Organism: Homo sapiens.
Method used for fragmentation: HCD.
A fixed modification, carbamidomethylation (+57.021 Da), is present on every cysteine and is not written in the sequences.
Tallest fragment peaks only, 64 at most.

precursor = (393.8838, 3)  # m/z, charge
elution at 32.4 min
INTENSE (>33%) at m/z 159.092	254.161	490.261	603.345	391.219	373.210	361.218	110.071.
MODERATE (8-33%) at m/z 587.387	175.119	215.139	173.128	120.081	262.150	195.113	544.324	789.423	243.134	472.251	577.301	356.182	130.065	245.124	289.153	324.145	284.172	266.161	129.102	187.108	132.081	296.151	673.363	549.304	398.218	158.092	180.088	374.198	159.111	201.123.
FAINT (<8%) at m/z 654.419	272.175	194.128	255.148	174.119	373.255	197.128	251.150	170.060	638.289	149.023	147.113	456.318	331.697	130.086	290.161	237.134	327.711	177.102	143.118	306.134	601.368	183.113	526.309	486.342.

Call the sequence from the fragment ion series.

A precursor at m/z 393.8838 with charge 3+ means a neutral mass of 1178.630 Da.

y series, reading in from the C-terminus, initial value water plus a proton (19.018):
y1 175.119: +156.101 = R
y2 262.150: +87.031 = S
y3 361.218: +99.068 = V
y4 490.261: +129.043 = E
y5 603.345: +113.084 = L/I
y6 789.423: +186.078 = W
MH+ minus the last y ion: 390.21 = a gap of unknown composition

b ions in order from the N-terminus, measured from a proton (1.007):
b2 254.161: +253.154 = a gap (could be P + R, in either order)
b3 391.219: +137.058 = H
b4 577.301: +186.082 = W

Result: (253.154 Da)HWLEVSR, incomplete where a mass is shown. Read L as L or I.

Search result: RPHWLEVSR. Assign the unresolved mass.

253.154 Da is RP, whose residues add up to 253.154.
Its calculated mass is 1178.631 Da, and the precursor gives 1178.630.

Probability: 99%
Annotation: 175.12 [y1], 262.15 [y2], 361.22 [y3], 490.26 [y4], 603.35 [y5], 789.42 [y6], 254.16 [b2], 391.22 [b3], 577.30 [b4], 289.15 [b4²⁺], 158.09 [y1-NH3], 245.12 [y2-NH3], 472.25 [y4-H2O], 237.13 [b2-NH3], 373.21 [b3-H2O], 187.11 [b3-H2O²⁺], 549.30 [a4], 215.14 [internal LE-CO], 243.13 [internal LE], 296.15 [internal HW-CO], 324.15 [internal HW], 110.07 [immonium H], 159.09 [immonium W]